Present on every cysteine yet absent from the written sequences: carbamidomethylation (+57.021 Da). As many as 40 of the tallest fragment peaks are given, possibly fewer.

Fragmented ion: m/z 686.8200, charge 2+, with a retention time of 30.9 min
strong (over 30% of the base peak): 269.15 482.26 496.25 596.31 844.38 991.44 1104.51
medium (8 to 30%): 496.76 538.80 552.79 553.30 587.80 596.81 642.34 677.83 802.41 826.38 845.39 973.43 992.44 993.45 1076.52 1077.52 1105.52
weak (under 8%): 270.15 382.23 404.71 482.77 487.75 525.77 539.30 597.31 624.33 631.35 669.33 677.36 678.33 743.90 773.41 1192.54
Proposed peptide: EGGRELSDFISY
Assignment confidence: 0.95
Alternative assignments: none close
PTMs: none | Formula: C60H89N15O22 | Precursor error: -3.8 ppm | Cleavages seen: 6 of 11 | Protein: Protein disulfide-isomerase A3 (PDIA3, P30101) | Position in protein: 468-479 | Organism: Homo sapiens | Order not fixed by the main ion series: E1-R4, S7-F9
Fragment assignments:
| m/z | ion |
|---|---|
| 269.15 | y2 |
| 496.25 | b9++ |
| 552.79 | b10++ |
| 596.31 | b11++ |
| 624.33 | b6-H2O |
| 642.34 | b6 |
| 677.83 | prec-H2O++ |
| 826.38 | b8-H2O or y7-H2O |
| 844.38 | y7 |
| 845.39 | y7 isotope |
| 973.43 | y8 |
| 991.44 | b9 |
| 992.44 | b9 isotope |
| 1076.52 | a10 |
| 1104.51 | b10 |
| 1105.52 | b10 isotope |

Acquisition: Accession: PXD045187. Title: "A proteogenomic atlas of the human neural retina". Taxon: Homo sapiens. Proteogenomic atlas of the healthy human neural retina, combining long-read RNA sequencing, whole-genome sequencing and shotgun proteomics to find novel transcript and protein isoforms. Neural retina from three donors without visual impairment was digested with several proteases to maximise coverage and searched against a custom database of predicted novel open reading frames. Experimental condition: material: neural retina; clinical group: healthy (no visual impairment). Proteins were proteolysed with chymotrypsin. Recorded on timsTOF Pro 2. Low-resolution MS/MS; allow 0.5 m/z on fragment masses.